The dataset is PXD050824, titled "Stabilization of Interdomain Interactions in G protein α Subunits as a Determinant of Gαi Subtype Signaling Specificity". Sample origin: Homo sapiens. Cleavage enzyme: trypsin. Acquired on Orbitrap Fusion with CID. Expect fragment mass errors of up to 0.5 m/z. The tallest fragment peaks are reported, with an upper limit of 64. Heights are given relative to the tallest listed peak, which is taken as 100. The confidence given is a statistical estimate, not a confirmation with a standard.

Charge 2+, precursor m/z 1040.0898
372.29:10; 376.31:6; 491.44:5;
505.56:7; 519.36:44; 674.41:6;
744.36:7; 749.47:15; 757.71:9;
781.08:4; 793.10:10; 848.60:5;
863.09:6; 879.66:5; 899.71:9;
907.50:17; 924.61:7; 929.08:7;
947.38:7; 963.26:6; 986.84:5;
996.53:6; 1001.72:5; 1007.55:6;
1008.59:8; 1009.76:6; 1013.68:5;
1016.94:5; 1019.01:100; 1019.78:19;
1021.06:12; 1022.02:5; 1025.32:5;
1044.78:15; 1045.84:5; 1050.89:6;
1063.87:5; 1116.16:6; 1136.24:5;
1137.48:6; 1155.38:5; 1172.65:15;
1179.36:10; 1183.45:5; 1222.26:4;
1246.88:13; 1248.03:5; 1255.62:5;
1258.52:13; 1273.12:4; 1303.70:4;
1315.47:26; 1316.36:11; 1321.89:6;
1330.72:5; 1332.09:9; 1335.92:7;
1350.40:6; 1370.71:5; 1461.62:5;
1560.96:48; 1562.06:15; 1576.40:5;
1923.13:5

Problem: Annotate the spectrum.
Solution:
- b2, 372.29
- y1, 376.31
- a3, 491.44
- y2, 505.56
- b3, 519.36
- b5, 744.36
- y4, 749.47
- y11++, 781.08
- y5, 848.60
- a6, 879.66
- b6, 907.50
- a7, 1007.55
- y7, 1044.78
- y7 isotope, 1045.84
- y8, 1172.65
- b10, 1330.72
- y9, 1335.92
- b11, 1461.62
- y11, 1560.96
- y11 isotope, 1562.06

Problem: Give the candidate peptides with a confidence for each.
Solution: [+229.1629]-AAFPQYQPVVMLEK[+229.1629] [0.99]

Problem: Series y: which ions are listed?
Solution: y1, y2, y4, y5, y7, y8, y9 and y11.

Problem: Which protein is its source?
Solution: Cell surface hyaluronidase CEMIP2 (CEMIP2, Q9UHN6), residues 1029 to 1042.

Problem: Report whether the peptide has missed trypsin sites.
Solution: Zero.

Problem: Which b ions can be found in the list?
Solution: b2, b3, b5, b6, b10 and b11.